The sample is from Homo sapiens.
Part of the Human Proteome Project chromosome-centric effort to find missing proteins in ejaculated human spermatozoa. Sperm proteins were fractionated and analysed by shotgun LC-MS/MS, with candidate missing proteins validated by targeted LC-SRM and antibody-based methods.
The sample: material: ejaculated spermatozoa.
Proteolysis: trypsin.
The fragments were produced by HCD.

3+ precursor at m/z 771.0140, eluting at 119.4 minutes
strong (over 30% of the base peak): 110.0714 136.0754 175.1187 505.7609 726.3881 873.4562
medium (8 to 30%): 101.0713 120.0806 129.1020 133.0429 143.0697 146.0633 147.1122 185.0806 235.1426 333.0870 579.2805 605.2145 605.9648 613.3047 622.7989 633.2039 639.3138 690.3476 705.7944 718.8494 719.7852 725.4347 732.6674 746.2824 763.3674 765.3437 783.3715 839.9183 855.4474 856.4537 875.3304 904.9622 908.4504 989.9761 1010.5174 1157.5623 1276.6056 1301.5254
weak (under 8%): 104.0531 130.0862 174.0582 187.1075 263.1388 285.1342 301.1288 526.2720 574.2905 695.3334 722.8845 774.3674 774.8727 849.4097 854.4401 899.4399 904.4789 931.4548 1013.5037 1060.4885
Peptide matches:
1. DGC[+57.0215]YHLETSTHHFLSHVDR [0.99]
Molecular formula: C99H143N31O32S
Precursor error: -1.5 ppm
Matched intensity: 67%
Residues whose order the peaks leave open: G2-C3, T8-T10, H16-D18
Ions assigned: 110.0714 (H immonium); 120.0806 (F immonium); 133.0429 (C(cam) immonium); 136.0754 (Y immonium); 175.1187 (y1); 285.1342 (internal HF); 301.1288 (internal YH); 333.0870 (b3); 505.7609 (y8++); 526.2720 (y4); 574.2905 (y9++); 605.2145 (a5); 613.3047 (y5); 633.2039 (b5); 718.8494 (y12++); 719.7852 (b12++); 726.3881 (y6); 732.6674 (y18+++); 746.2824 (b6); 765.3437 (precursor-NH3+++); 774.3674 (y13-H2O++); 774.8727 (y13-NH3++); 783.3715 (y13++); 839.9183 (y14++); 855.4474 (y7-H2O); 873.4562 (y7); 875.3304 (b7); 899.4399 (y15-H2O++); 908.4504 (y15++); 989.9761 (y16++); 1010.5174 (y8); 1301.5254 (b11)